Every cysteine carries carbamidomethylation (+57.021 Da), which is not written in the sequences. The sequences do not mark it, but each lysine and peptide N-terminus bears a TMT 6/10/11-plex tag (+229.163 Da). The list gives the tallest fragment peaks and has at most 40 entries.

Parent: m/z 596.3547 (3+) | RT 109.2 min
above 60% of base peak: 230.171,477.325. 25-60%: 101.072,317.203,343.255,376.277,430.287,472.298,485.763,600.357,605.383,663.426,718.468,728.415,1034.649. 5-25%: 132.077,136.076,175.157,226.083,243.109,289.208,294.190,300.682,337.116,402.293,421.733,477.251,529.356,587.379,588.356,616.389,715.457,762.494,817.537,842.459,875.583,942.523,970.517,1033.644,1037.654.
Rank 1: LEQQNQVLQTK
Certainty: confident, 99%
Modifications: only the fixed ones
Molecular formula: C72[13C]8H137N19[15N]2O24
Calculated mass: 1786.0354 Da
Precursor error: +3.8 ppm
Bonds covered: 10 of 10
Precursor neutral mass: 1786.042 Da
Order taken from the database: none
Fragment annotation:
* 101.07 = immonium Q
* 230.17 = whole tag
* 243.11 = QN internal
* 294.19 = y3-H2O++
* 343.26 = b1+
* 376.28 = y1+
* 472.30 = b2+
* 477.33 = y2+
* 588.36 = y3-NH3+
* 600.36 = b3+
* 605.38 = y3+
* 718.47 = y4+
* 728.42 = b4+
* 817.54 = y5+
* 842.46 = b5+
* 942.52 = a6+
* 970.52 = b6+

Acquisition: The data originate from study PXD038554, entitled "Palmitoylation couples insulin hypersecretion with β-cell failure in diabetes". Organism(s): Mus musculus. Sample details: material: pancreatic islets; extract: acyl-RAC palmitoylated protein enrichment. Proteins were cut into peptides with trypsin. Source instrument: Q Exactive HF.